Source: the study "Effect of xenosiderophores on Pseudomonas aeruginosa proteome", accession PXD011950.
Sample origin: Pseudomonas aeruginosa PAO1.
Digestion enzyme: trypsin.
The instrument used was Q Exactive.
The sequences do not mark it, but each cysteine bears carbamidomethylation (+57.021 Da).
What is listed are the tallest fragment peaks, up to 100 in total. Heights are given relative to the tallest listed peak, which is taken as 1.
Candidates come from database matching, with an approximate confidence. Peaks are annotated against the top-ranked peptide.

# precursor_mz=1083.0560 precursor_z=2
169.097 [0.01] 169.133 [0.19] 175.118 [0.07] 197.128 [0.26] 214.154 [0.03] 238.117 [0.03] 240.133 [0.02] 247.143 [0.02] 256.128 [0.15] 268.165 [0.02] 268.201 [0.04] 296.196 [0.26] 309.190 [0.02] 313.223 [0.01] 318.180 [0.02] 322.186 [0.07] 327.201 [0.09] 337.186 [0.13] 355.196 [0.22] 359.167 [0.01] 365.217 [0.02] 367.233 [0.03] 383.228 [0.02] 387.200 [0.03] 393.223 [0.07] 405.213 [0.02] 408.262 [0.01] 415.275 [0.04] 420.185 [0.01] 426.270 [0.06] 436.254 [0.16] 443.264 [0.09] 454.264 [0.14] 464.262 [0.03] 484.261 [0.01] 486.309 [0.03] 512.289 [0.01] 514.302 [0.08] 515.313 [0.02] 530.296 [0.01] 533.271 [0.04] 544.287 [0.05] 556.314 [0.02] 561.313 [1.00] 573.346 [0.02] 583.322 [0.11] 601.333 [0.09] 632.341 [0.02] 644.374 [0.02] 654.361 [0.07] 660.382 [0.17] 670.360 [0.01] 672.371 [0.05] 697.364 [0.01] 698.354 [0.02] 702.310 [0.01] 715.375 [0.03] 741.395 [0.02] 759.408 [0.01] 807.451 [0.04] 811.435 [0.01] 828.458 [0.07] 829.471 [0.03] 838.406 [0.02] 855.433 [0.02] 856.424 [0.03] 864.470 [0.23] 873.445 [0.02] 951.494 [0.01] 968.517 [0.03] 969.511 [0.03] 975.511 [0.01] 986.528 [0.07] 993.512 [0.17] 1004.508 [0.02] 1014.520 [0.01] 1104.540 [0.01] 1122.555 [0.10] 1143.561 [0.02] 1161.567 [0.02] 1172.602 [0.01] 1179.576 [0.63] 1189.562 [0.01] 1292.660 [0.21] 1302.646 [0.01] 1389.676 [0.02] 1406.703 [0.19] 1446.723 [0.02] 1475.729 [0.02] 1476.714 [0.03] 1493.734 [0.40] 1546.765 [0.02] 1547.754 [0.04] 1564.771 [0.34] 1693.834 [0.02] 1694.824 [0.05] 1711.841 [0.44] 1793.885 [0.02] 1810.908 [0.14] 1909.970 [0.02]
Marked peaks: y1 (175.12); y2 (322.19); y3 (393.22); y4 (464.26); y5 (561.31); y6 (660.38); y7 (807.45); y8 (864.47); y9 (993.51); y10 (1122.56); y11 (1179.58); y12 (1292.66); y13 (1406.70); y14 (1493.73); y15 (1564.77); y16 (1711.84); y16^2+ (856.42); y17 (1810.91); y18 (1909.97); b3 (256.13); b4 (355.20); b5 (454.26); b6 (601.33); b7 (672.37); b8 (759.41); b9 (873.45); b10 (986.53); b12 (1172.60); y5-17 (544.29); y9-18 (975.51); y10-18 (1104.54); y11-18 (1161.57); y13-17 (1389.68); y14-18 (1475.73); y14-17 (1476.71); y15-18 (1546.77); y15-17 (1547.75); y16-18 (1693.83); y16-17 (1694.82); y17-17 (1793.89); b3-18 (238.12); b4-18 (337.19); b5-18 (436.25); b6-18 (583.32); b7-18 (654.36); b8-18 (741.40); b9-18 (855.43); b10-18 (968.52); a4 (327.20); a5 (426.27); a7 (644.37); int(AP) (169.10); int(PV-28) (169.13); int(PV) (197.13); int(PAA) (240.13); int(VF) (247.14); int(APV) (268.17); int(PVV) (296.20); int(VFA) (318.18); int(APVV) (367.23); int(PAAF) (387.20); int(VFAS) (405.21); int(FASN) (420.19); int(PVVF) (443.26); int(PVVFA) (514.30)
Sequence: SAPVVFASNLGEEGFVPAAFR
Posterior probability: 99%
Could also be: -
Mods: none
Elemental formula: C100H149N25O29
Theoretical neutral mass: 2164.0953 Da
Precursor error: +1.0 ppm
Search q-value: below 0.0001
Protein's organism: Pseudomonas aeruginosa